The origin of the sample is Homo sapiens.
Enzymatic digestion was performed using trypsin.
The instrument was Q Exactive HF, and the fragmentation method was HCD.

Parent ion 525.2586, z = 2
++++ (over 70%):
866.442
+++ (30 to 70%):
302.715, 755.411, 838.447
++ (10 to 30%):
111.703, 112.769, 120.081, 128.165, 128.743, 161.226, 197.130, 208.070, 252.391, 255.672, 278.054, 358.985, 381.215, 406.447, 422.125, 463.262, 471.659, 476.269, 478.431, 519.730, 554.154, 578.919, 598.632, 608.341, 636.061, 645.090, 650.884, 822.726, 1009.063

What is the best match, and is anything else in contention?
{"LT[Phospho]FLNSFK": "99%"}

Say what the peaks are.
381.22 → y3 +SFK
608.34 → y5 +LN
755.41 → y6 +F
838.45 → y7-H3PO4
197.13 → b2-H3PO4
476.27 → precursor-H3PO4++
120.08 → immonium F

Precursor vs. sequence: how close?
Against the calculated m/z of 525.2570, the error is +3.0 ppm.

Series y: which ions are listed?
y3, y5 and y6.

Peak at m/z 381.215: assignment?
The ion at m/z 381.215 is y3, corresponding to the last 3 residues (SFK), charge 1+.